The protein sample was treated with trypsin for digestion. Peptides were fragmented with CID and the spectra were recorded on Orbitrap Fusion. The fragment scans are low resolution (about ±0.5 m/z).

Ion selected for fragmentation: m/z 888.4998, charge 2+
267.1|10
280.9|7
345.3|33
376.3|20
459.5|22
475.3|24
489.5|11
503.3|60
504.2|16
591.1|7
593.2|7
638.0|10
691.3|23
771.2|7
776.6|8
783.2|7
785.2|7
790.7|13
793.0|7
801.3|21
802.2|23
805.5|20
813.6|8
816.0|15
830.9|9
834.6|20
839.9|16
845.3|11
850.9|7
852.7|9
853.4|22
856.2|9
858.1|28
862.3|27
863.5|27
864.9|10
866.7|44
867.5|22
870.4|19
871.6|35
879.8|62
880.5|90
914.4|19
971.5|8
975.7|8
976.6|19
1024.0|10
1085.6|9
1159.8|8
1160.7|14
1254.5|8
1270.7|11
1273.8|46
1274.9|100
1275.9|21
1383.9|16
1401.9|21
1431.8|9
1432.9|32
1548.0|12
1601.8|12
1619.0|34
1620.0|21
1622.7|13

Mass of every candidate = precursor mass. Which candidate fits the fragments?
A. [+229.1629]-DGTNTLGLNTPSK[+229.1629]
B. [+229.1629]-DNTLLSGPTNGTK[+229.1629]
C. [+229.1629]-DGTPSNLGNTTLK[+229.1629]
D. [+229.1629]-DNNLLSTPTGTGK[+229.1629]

Selected: C, [+229.1629]-DGTPSNLGNTTLK[+229.1629]. In terms of matched b and y ions, the counts are 6 for A, 4 for B, 14 for C and 6 for D.

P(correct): 99%
Peak annotations:
  879.8 prec-H2O++
  503.3 b3+
  1273.8 y10+
  345.3 b1+
  475.3 a3+
  691.3 y4+
  801.3 b6+
  376.3 y1+
  805.5 y5+
  914.4 b7+
  504.2 b3+ isotope
  1383.9 b12-NH3+
  1270.7 b11-NH3+
  489.5 y2+
  1085.6 b9+
  1431.8 y12+
  971.5 b8+
  975.7 y7+
  1159.8 y9-NH3+
  783.2 b6-H2O+